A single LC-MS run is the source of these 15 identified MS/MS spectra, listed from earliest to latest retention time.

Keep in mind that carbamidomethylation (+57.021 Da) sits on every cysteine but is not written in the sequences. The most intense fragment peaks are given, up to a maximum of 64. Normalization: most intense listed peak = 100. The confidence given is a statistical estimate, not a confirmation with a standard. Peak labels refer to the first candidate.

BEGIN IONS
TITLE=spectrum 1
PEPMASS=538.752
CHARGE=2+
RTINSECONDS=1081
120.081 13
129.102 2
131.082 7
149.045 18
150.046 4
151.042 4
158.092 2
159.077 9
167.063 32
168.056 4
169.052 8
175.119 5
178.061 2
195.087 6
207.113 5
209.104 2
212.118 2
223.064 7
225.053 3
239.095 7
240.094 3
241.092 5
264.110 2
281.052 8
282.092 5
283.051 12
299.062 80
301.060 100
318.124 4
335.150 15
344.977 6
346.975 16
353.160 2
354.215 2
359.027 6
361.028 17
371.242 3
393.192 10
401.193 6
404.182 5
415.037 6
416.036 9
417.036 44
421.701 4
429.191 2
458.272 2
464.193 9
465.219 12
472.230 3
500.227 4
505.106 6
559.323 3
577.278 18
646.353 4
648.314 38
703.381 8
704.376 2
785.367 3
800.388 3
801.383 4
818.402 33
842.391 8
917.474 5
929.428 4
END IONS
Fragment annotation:
- 120.08: imm. F
- 158.09: y1-NH3
- 175.12: y1
- 207.11: a2
- 318.12: y2-NH3
- 335.15: y2
- 353.16: internal-SGHA
- 393.19: y6^2
- 401.19: a4
- 421.70: y7^2
- 429.19: b4
- 464.19: y3
- 465.22: y8^2
- 472.23: a5
- 500.23: b5
- 577.28: y4
- 648.31: y5
- 785.37: y6
- 842.39: y7
- 929.43: y8
Best candidate: FSGHAIECR
Confidence in the match: confident, 99%
Share of listed intensity explained: 24%; Neutral mass: 1075.489 Da

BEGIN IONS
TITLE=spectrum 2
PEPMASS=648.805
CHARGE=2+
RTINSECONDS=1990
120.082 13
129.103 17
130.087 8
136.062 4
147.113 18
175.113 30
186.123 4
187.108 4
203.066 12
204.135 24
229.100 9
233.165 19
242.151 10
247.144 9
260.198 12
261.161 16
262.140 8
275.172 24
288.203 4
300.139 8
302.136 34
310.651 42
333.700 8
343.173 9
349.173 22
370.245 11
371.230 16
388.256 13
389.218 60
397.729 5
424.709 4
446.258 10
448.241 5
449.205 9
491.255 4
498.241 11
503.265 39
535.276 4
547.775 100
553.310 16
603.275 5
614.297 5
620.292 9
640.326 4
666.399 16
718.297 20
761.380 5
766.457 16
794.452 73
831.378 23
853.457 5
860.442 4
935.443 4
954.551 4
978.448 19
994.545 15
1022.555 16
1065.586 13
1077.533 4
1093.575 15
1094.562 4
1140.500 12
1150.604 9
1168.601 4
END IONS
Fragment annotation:
- 120.08: imm. F
- 203.07: b2
- 302.14: b3
- 424.71: y6^2
- 449.21: b4
- 491.26: y3
- 498.24: y7^2
- 547.78: y8^2
- 603.28: y4-NH3
- 620.29: y4
- 718.30: y5-NH3
- 831.38: y6-NH3
- 978.45: y7-NH3
- 1077.53: y8-NH3
- 1094.56: y8
Best candidate: SDVFLDECRR
Confidence in the match: confident, 99%
Share of listed intensity explained: 28%; Neutral mass: 1295.595 Da
Likely co-fragmented peptide: RGEPILQPMAGK (2+, m/z 648.86): y1 147.11, y2 204.14, y3 275.17, b3 343.17, y5 503.27, b5 553.31, b6 666.40, b7 794.45, y9 954.55, b9 1022.56, b11 1150.60

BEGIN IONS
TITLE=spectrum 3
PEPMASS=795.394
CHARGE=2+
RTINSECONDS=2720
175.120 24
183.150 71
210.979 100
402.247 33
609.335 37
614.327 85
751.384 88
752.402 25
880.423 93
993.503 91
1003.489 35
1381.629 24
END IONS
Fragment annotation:
- 175.12: y1
- 402.25: y3
- 614.33: y5
- 751.38: y6
- 880.42: y7
- 993.50: y8
Best candidate: [Gln->pyro-Glu]-QGMSPIIEHPDVQR
Confidence in the match: fairly confident, 90%
Share of listed intensity explained: 59%; Neutral mass: 1588.773 Da

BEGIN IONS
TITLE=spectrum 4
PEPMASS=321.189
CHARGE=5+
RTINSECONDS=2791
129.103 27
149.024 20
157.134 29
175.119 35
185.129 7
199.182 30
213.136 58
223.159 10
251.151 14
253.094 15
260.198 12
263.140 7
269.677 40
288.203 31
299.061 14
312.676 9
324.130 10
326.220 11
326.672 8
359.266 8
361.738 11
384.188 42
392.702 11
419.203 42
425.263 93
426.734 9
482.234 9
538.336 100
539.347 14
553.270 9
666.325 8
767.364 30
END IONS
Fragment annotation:
- 157.13: internal-IA-CO
- 175.12: y1
- 185.13: internal-IA
- 213.14: y3^2
- 251.15: internal-LH
- 253.09: internal-DH
- 269.68: y4^2
- 288.20: y2
- 324.13: internal-DHA
- 326.22: y5^2
- 326.67: b6^2
- 361.74: y6^2
- 384.19: b7^2
- 425.26: y3
- 482.23: b4
- 538.34: y4
- 553.27: b5
- 767.36: b7
Best candidate: TKDHAVDIALLHLR
Confidence in the match: confident, 99%
Share of listed intensity explained: 71%; Neutral mass: 1600.909 Da

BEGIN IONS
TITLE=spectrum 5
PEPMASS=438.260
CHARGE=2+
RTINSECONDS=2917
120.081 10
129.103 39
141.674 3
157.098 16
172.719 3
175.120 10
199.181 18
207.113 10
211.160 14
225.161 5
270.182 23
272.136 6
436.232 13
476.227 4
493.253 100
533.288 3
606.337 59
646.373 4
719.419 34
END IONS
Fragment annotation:
- 120.08: imm. F
- 129.10: a2
- 157.10: b2
- 175.12: y1
- 270.18: b3
- 272.14: y2-NH3
- 436.23: y3
- 476.23: y4-NH3
- 493.25: y4
- 606.34: y5
- 719.42: y6
Best candidate: GVLLGFNR
Confidence in the match: confident, 99%
Share of listed intensity explained: 84%; Neutral mass: 874.505 Da

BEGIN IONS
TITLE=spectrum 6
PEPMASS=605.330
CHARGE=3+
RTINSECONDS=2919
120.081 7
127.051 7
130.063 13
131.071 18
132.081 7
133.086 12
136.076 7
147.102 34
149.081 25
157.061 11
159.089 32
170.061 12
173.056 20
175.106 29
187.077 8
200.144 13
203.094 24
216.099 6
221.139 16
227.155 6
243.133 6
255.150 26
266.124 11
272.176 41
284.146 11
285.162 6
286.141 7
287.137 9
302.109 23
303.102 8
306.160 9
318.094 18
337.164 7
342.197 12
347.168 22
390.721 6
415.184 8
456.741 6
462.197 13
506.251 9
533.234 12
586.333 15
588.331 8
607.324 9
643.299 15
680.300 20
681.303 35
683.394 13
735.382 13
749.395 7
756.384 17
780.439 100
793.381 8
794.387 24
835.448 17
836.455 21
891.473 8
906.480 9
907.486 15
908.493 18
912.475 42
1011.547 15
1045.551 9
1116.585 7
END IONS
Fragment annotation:
- 159.09: imm. W
- 272.18: a2
- 286.14: internal-EGV
- 337.16: internal-AHQ
- 342.20: y7^2
- 390.72: y8^2
- 586.33: y6
- 683.39: y7
- 749.40: y15-NH3^2
- 780.44: y8
- 891.47: y9-NH3
- 906.48: b8
- 907.49: precursor^2
- 908.49: y9
- 1045.55: y10
- 1116.59: y11
Best candidate: WLEGVIAHQPPPAVSGR
Confidence in the match: fairly confident, 90%
Share of listed intensity explained: 30%; Neutral mass: 1812.968 Da
Likely co-fragmented peptide: SDDAETNAVGVLHAEMR (3+, m/z 605.62): y2 306.16, b3 318.09, y5 643.30, y6 756.38, y8 912.48

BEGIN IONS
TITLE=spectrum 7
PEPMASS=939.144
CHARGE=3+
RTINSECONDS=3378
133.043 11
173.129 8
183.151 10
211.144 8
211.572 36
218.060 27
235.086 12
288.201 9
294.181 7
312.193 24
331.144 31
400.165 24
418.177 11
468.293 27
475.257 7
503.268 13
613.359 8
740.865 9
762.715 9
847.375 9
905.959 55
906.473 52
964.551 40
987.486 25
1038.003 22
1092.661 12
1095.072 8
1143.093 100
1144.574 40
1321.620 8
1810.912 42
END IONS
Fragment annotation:
- 133.04: imm. C(cam)
- 173.13: a2
- 183.15: internal-LP-CO
- 211.14: internal-LP
- 218.06: internal-CG
- 294.18: internal-PLT-H2O
- 312.19: internal-PLT
- 331.14: internal-LCG
- 400.17: b4-H2O
- 418.18: b4
- 468.29: y4
- 475.26: internal-PLTY
- 905.96: y18^2
- 964.55: y10
- 987.49: y19^2
- 1038.00: y20^2
- 1092.66: y11
- 1143.09: y22^2
- 1810.91: y18
Best candidate: SLCGLPLTYPSTTGCDKPVSGGVPVRP
Confidence in the match: fairly confident, 90%
Share of listed intensity explained: 70%; Neutral mass: 2814.410 Da

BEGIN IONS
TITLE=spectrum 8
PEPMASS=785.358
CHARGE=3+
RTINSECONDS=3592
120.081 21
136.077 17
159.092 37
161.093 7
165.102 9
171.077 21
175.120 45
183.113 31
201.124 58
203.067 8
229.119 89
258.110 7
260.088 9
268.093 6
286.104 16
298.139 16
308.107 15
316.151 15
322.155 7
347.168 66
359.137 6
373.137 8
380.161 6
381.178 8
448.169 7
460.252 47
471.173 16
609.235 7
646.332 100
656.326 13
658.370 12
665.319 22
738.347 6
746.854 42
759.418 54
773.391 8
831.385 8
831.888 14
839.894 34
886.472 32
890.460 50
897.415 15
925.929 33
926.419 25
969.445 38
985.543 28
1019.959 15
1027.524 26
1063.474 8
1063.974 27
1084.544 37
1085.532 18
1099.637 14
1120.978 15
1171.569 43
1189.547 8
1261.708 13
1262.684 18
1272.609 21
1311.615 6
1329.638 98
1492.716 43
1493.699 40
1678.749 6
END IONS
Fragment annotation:
- 136.08: imm. Y
- 159.09: imm. W
- 175.12: y1
- 201.12: a2
- 203.07: internal-DS
- 229.12: b2
- 260.09: internal-SGD
- 298.14: b3-H2O
- 316.15: b3
- 347.17: y3
- 359.14: internal-GDW
- 460.25: y4
- 646.33: y5
- 656.33: y12-H2O^2
- 665.32: y12^2
- 738.35: y13-NH3^2
- 746.85: y13^2
- 759.42: y6
- 831.39: y14-NH3^2
- 831.89: y14-NH3^2 M+1
- 839.89: y14^2
- 890.46: y7
- 897.42: y15^2
- 925.93: y16^2
- 969.45: y17^2
- 1019.96: y18^2
- 1027.52: y8
- 1063.47: y19^2
- 1084.54: y9
- 1120.98: y20^2
- 1171.57: y10
- 1272.61: y11
- 1311.62: y12-H2O
- 1329.64: y12
- 1492.72: y13
Best candidate: IDSTSGDWYGTSGHMIWIGDR
Confidence in the match: confident, 99%
Share of listed intensity explained: 72%; Neutral mass: 2353.052 Da
Likely co-fragmented peptide: FCYLVLDNGQALR (2+, m/z 784.90): b2 308.11, b3 471.17, y7 773.39, y8 886.47, y9 985.54

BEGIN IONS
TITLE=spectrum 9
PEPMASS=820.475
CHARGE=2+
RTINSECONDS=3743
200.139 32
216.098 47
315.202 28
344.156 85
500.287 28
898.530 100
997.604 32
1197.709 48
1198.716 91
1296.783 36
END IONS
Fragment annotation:
- 200.14: y2-H2O
- 216.10: b2
- 315.20: y3
- 344.16: b3
- 500.29: y5
- 898.53: y9
- 997.60: y10
- 1197.71: y12
- 1296.78: y13
Best candidate: SQQVSLVATLIANPAK
Confidence in the match: fairly confident, 90%
Share of listed intensity explained: 83%; Neutral mass: 1638.935 Da

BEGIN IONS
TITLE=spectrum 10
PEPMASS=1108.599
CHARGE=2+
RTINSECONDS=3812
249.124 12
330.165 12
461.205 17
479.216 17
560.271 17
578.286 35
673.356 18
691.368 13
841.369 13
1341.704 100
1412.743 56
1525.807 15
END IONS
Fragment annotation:
- 249.12: b2
- 330.17: internal-TEV
- 461.21: b4-H2O
- 479.22: b4
- 560.27: b5-H2O
- 578.29: b5
- 673.36: b6-H2O
- 691.37: b6
- 1341.70: y14
- 1412.74: y15
Best candidate: TFTEVIIAPDATEGAQAIVAAK
Confidence in the match: fairly confident, 90%
Share of listed intensity explained: 91%; Neutral mass: 2215.183 Da

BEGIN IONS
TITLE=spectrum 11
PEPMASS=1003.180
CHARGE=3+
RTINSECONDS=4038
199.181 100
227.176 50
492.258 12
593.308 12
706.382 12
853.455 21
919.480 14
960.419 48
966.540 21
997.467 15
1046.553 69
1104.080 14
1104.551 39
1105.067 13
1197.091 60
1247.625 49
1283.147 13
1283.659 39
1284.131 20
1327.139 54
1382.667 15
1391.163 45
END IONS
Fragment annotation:
- 199.18: a2
- 227.18: b2
- 492.26: y4
- 593.31: y5
- 706.38: y6
- 853.46: y7
- 966.54: y8
- 1046.55: y19^2
- 1104.08: y20^2
- 1197.09: y22^2
- 1247.63: y23^2
- 1283.15: y24^2
- 1283.66: y24^2 M+1
- 1327.14: b26-NH3^2
- 1382.67: y26-NH3^2
- 1391.16: y26^2
Best candidate: LIESATGEDGVVRPWSGATDIFITPGYR
Confidence in the match: fairly confident, 90%
Share of listed intensity explained: 80%; Neutral mass: 3006.518 Da

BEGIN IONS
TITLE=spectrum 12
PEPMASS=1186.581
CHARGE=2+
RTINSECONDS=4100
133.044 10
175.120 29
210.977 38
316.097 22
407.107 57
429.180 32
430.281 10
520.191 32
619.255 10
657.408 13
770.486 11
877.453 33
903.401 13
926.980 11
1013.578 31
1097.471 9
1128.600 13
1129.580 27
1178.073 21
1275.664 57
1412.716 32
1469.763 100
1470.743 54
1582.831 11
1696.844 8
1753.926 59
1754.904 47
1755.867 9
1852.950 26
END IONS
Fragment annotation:
- 133.04: imm. C(cam)
- 175.12: y1
- 407.11: b3
- 430.28: y4
- 520.19: b4
- 619.26: b5
- 657.41: y6
- 770.49: y7
- 877.45: y16^2
- 903.40: b8
- 926.98: y17^2
- 1013.58: y9
- 1097.47: b10
- 1128.60: y10
- 1178.07: precursor-NH3^2
- 1275.66: y11
- 1412.72: y12
- 1469.76: y13
- 1582.83: y14
- 1696.84: y15
- 1753.93: y16
- 1852.95: y17
Best candidate: DMCIVGNIGHFDNEIQVAALR
Confidence in the match: confident, 99%
Share of listed intensity explained: 72%; Neutral mass: 2371.147 Da

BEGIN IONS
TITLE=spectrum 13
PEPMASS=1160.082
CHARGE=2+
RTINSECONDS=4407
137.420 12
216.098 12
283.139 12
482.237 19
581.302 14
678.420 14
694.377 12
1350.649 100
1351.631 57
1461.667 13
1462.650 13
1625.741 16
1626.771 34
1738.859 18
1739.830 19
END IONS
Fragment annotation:
- 283.14: b4
- 482.24: b6
- 581.30: b7
- 678.42: y6
- 694.38: b8
- 1350.65: y12
- 1461.67: y13-NH3
- 1625.74: y14
- 1738.86: y15
Best candidate: AGGPAQVLFQPSDEEDLSAFLK
Confidence in the match: fairly confident, 90%
Share of listed intensity explained: 60%; Neutral mass: 2318.149 Da

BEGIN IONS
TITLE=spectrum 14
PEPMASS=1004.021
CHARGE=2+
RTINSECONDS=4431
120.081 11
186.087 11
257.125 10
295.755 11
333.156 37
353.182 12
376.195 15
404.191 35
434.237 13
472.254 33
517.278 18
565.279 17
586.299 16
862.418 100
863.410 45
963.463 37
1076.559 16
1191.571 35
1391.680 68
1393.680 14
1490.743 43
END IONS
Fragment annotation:
- 120.08: imm. F
- 186.09: internal-AN
- 257.13: internal-ANA
- 333.16: b3
- 376.20: a4
- 404.19: b4
- 434.24: y3
- 517.28: b5
- 565.28: y4
- 862.42: y7
- 963.46: y8
- 1076.56: y9
- 1191.57: y10
- 1391.68: y12
- 1490.74: y13
Best candidate: FANALVSLDLTPAEMTWK
Confidence in the match: confident, 99%
Share of listed intensity explained: 78%; Neutral mass: 2006.027 Da

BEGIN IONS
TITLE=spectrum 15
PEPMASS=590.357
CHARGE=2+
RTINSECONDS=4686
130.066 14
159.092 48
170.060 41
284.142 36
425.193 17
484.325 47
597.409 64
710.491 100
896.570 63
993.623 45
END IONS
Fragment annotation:
- 159.09: imm. W
- 284.14: b2
- 484.33: y4
- 597.41: y5
- 710.49: y6
- 896.57: y7
- 993.62: y8
Best candidate: WPWLILVPR
Confidence in the match: confident, 99%
Share of listed intensity explained: 85%; Neutral mass: 1178.699 Da

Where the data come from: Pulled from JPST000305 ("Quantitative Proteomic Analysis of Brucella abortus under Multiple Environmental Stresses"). The sample comes from Brucella abortus. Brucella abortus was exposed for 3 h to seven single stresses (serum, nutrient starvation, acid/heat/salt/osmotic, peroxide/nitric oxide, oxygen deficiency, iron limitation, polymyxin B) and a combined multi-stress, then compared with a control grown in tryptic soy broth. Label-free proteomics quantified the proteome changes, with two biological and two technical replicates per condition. Sample conditions: strain: 104-M; material: cells. Digestion: trypsin. Source instrument: Q Exactive.